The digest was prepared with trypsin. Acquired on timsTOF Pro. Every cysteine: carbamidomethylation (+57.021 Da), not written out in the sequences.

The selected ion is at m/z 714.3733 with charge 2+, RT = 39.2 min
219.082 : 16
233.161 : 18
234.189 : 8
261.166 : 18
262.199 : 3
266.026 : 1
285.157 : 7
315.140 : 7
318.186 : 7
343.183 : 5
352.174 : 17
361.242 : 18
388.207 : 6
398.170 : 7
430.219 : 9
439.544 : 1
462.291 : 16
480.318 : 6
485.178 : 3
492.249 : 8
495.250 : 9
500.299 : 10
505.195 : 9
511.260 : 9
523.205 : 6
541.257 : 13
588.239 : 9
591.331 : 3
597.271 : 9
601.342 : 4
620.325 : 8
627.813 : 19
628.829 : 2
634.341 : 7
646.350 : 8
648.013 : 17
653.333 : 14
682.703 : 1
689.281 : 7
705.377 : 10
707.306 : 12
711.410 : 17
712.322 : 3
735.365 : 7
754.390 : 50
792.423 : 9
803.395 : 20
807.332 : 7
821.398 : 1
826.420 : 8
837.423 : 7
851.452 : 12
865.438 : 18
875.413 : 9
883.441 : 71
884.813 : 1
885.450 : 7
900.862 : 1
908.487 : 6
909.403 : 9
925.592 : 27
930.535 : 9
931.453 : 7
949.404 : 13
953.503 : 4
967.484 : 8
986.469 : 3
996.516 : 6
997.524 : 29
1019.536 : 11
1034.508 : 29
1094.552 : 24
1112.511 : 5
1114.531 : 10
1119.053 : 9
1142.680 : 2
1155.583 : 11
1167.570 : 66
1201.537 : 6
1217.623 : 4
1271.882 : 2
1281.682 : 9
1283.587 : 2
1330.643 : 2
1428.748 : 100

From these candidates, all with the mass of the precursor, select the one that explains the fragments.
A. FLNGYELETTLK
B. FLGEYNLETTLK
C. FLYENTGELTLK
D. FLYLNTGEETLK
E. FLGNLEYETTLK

Answer: E

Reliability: 99%
Ions assigned:
  361.24 y3
  462.29 y4
  591.33 y5
  754.39 y6
  883.44 y7
  996.52 y8
  1167.57 y10
  318.19 b3
  837.42 b7
  865.44 y7-H2O
  233.16 a2
  705.38 parent-H2O 2+